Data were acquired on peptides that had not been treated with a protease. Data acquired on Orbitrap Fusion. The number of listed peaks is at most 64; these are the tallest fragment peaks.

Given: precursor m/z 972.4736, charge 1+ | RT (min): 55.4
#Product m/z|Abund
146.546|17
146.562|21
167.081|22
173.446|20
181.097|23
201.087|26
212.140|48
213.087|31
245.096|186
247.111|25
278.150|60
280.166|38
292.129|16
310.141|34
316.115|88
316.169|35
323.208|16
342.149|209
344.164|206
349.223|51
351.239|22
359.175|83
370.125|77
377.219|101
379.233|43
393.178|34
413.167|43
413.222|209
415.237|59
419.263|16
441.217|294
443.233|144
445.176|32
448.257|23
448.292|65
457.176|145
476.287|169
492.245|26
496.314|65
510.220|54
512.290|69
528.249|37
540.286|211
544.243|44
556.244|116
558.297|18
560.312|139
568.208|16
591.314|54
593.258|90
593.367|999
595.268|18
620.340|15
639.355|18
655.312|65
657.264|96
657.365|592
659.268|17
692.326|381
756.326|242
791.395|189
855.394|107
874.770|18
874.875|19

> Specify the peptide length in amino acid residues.
Residues: 9.

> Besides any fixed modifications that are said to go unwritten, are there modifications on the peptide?
Yep: oxidation on M6.

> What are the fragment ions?
560.312 = y5 | 657.365 = y6 | 201.087 = b2 | 316.115 = b3 | 413.167 = b4 | 510.220 = b5 | 756.326 = b7 | 855.394 = b8 | 496.314 = y5-CH4SO | 593.367 = y6-CH4SO | 593.258 = b6-CH4SO | 692.326 = b7-CH4SO | 791.395 = b8-CH4SO | 310.141 = internal DPP | 342.149 = internal PPM[+15.9949] | 344.164 = internal PM[+15.9949]V | 441.217 = internal PPM[+15.9949]V | 443.233 = internal PM[+15.9949]VV | 457.176 = internal DPPM[+15.9949] | 540.286 = internal PPM[+15.9949]VV

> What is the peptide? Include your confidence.
AEDPPM[+15.9949]VVV, 99%

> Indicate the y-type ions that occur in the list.
y5 and y6.